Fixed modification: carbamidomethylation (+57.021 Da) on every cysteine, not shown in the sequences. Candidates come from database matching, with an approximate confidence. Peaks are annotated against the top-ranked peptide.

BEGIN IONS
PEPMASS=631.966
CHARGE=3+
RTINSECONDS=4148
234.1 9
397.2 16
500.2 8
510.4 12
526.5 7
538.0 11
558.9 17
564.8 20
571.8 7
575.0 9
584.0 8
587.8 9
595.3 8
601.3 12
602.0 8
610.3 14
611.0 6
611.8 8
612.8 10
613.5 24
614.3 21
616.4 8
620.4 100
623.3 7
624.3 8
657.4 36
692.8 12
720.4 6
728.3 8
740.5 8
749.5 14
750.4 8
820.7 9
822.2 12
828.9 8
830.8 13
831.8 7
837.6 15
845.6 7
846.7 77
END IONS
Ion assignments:
  234.1 y2
  397.2 y3
  510.4 y4
  657.4 y5
  820.7 y6
  584.0 y10(2+)
  500.2 b5
  613.5 b6
  728.3 b7
  538.0 b11(2+)
  692.8 b13(2+)
  749.5 b14(2+)
  575.0 y10-H2O(2+)
  595.3 b6-H2O
  740.5 b14-H2O(2+)
  822.2 b15-H2O(2+)
Possible sequences: {"DTAP(ox)VLDSDGSYFIYSK": "70%"}
Precursor neutral mass: 1892.876 Da

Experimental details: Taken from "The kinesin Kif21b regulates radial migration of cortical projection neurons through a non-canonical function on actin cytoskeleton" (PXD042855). The origin of the sample is Mus musculus. Conditions of this sample: material: brain cortex; time: embryonic day 18. Enzymatic digestion was performed using trypsin. Instrument and fragmentation method: Orbitrap Exploris 480, CID. Low-resolution MS/MS; allow 0.5 m/z on fragment masses.